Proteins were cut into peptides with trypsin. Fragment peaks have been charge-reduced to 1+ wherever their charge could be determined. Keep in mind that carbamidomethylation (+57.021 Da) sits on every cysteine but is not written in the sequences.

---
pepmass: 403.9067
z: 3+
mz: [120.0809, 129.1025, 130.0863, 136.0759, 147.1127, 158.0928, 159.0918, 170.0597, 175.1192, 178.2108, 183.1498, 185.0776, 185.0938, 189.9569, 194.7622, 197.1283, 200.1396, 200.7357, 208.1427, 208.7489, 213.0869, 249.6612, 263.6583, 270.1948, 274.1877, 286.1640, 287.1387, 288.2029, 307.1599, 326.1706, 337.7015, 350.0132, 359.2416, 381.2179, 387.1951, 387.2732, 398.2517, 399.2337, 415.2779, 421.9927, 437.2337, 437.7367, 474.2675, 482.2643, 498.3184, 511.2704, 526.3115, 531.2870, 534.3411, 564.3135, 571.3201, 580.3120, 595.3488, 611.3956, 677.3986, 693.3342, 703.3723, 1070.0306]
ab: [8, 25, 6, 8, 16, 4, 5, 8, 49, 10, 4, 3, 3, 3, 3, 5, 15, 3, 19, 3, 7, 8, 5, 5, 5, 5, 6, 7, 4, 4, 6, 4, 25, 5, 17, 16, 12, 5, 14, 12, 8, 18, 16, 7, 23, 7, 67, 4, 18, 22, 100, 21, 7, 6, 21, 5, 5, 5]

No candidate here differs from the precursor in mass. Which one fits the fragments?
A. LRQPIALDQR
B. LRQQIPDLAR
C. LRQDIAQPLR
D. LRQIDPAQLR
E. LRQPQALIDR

B, LRQQIPDLAR.

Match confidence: 99%
Annotated peaks:
158.09,y1-NH3
175.12,y1
185.09,int(PD-CO)
213.09,int(PD)
263.66,b4²⁺
270.19,b2
286.16,y5²⁺
326.17,int(IPD)
359.24,y3
398.25,b3
474.27,y4
498.32,a4
526.31,b4
571.32,y5